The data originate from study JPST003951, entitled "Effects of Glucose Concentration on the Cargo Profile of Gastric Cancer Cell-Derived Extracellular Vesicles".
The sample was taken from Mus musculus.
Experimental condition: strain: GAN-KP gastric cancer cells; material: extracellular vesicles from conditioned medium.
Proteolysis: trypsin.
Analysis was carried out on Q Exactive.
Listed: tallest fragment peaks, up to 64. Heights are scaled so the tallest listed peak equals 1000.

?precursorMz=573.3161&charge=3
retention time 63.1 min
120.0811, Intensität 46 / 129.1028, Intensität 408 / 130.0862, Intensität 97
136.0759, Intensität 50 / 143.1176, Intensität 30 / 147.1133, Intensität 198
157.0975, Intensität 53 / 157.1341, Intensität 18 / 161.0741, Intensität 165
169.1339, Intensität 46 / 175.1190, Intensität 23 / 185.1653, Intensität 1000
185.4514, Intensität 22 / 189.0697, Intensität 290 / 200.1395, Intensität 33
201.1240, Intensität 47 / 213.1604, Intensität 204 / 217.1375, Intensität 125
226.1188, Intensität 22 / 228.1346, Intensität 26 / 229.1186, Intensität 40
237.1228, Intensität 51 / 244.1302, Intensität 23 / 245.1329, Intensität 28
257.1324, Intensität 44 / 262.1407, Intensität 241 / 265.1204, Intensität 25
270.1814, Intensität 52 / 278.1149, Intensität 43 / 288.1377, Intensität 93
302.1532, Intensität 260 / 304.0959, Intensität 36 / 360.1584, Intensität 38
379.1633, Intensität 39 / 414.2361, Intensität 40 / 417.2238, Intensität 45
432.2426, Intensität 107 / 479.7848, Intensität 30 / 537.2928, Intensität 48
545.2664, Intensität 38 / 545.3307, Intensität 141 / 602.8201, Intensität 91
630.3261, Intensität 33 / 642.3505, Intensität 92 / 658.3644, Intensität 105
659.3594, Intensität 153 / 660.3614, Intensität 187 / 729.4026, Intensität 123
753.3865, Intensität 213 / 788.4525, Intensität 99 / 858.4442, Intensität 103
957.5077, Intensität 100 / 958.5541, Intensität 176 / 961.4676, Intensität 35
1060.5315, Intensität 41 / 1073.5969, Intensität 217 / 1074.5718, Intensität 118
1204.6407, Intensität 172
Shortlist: {"LVGMLMDGLKDLGLDK": "99%"}
Formula: C75H132N18O23S2
Precursor mass error: +6.4 ppm
Bonds covered: 12 of 15
Protein match: Ectonucleotide pyrophosphatase/phosphodiesterase family member 1 (Enpp1, P06802)
Taxon: Mus musculus
Neutral mass: 1716.926 Da
What each peak is: a2 = 185.1653; y1-18 = 129.1028; int GM = 189.0697; int GML = 302.1532; y2 = 262.1407; y10 = 1073.5969; y14^2+ = 753.3865; b2 = 213.1604; y1 = 147.1133; y6 = 660.3614; y9 = 958.5541; y11 = 1204.6407; int GM-28 = 161.0741; y12^2+ = 659.3594; y5 = 545.3307; int ML-28 = 217.1375; y4 = 432.2426; y7 = 788.4525; y1-17 = 130.0862; int VGM = 288.1377; y6-18 = 642.3505; y11^2+ = 602.8201; int VG = 157.0975; b3 = 270.1814; y10^2+ = 537.2928; int DL-28 = 201.1240; y4-18 = 414.2361; int DL = 229.1186; int LMD = 360.1584; int MDG = 304.0959; y9^2+ = 479.7848; int ML = 245.1329; y2-18 = 244.1302